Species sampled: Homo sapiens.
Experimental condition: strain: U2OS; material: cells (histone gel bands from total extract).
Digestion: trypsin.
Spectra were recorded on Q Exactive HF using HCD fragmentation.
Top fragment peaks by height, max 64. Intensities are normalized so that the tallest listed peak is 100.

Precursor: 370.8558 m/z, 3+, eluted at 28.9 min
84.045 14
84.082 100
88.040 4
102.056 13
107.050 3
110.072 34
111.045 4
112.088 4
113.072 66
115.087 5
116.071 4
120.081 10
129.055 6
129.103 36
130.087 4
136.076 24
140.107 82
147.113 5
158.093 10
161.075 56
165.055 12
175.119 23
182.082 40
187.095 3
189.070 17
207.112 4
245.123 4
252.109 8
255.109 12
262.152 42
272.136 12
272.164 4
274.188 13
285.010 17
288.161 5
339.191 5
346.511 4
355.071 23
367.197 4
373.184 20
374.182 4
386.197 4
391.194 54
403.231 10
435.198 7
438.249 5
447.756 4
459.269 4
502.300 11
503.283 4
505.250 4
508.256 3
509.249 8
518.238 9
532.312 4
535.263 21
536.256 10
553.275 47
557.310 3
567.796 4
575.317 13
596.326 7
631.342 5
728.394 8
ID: DRYTK(+56.03)ESR
Reliability: 0.90
PTMs: propionylation on K5
Chemical formula: C46H75N15O17
Calculated monoisotopic mass: 1109.5465 Da
Precursor mass error: -0.9 ppm
Matched intensity: 27%
Bond coverage: 6 of 7
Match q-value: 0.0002
From protein: Serine/arginine-rich splicing factor 2 (SRSF2, Q01130)
Position in protein: 48-55
Species: Homo sapiens
Residues whose order the peaks leave open: D1-R2
Assignments: [(391.19, "y3"), (262.15, "y2"), (136.08, "Y immonium"), (175.12, "y1"), (373.18, "y3-H2O"), (84.05, "E-H2O immonium"), (102.06, "E immonium"), (575.32, "y4"), (272.14, "b2"), (255.11, "b2-NH3"), (158.09, "y1-NH3"), (518.24, "b4-H2O"), (435.20, "b3"), (288.16, "y4++"), (88.04, "a1"), (112.09, "R-NH3 immonium"), (245.12, "y2-NH3"), (187.10, "y3-H2O++"), (557.31, "y4-H2O")]